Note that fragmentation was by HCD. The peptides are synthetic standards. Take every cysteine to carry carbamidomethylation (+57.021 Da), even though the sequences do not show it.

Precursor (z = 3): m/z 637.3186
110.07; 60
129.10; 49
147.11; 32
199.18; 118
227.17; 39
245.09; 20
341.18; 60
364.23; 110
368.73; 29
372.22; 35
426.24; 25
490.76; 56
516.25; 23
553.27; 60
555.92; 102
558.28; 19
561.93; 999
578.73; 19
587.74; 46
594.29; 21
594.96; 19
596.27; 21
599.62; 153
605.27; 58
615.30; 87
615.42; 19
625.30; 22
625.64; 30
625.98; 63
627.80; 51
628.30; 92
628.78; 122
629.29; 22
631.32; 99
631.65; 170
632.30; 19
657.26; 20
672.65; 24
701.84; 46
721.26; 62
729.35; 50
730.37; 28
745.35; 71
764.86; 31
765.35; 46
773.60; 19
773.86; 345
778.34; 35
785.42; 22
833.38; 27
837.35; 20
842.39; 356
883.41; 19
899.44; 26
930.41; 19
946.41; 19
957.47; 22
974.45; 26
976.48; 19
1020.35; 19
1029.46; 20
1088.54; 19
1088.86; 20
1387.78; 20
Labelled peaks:
y1 +K: 147.11
y6²⁺: 368.73
y7²⁺ +D: 426.24
y8²⁺ +E: 490.76
y12²⁺: 701.84
y13²⁺ +S: 745.35
y14²⁺ +G: 773.86
y15²⁺ +H: 842.39
y15³⁺: 561.93
y16³⁺ +I: 599.62
b2 +II: 227.17
b3 +H: 364.23
y1-H2O: 129.10
y14-H2O²⁺: 764.86
y14-NH3²⁺: 765.35
y15-H2O²⁺: 833.38
a2: 199.18
precursor-H2O³⁺: 631.32
precursor-NH3³⁺: 631.65
imm. H: 110.07
Candidate peptides:
* IIHGSGYSDEDRKGFTK: almost certain, 99%
Molecular formula: C83H128N24O28
Monoisotopic mass: 1908.9330 Da
Cleavages seen: 9 of 16